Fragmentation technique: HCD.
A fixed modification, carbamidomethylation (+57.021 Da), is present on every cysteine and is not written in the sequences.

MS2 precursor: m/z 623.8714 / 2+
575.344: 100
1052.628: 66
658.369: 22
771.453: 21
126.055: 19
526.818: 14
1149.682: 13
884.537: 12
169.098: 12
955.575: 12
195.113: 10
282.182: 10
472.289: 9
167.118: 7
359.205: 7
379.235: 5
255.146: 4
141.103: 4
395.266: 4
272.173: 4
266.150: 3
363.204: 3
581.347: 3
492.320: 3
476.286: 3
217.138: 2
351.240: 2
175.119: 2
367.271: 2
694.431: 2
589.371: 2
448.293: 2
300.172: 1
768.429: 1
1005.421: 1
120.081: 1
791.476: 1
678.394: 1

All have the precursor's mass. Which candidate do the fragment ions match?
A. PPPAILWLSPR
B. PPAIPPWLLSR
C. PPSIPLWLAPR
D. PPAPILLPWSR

A, i.e. PPPAILWLSPR.

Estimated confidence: very strong, 99%
Fragment ions: [(175.12, "y(1)"), (272.17, "y(2)"), (359.21, "y(3)"), (472.29, "y(4)"), (658.37, "y(5)"), (771.45, "y(6)"), (884.54, "y(7)"), (955.58, "y(8)"), (1052.63, "y(9)"), (526.82, "y(9)²⁺"), (1149.68, "y(10)"), (575.34, "y(10)²⁺"), (195.11, "b(2)"), (363.20, "b(4)"), (476.29, "b(5)"), (589.37, "b(6)"), (255.15, "y(2)-NH3"), (167.12, "a(2)"), (448.29, "a(5)"), (141.10, "internal PA-CO"), (169.10, "internal PA"), (266.15, "internal PPA"), (282.18, "internal PAI"), (300.17, "internal LW"), (379.24, "internal PPAI"), (395.27, "internal PAIL"), (492.32, "internal PPAIL"), (581.35, "internal PAILW"), (694.43, "internal PAILWL")]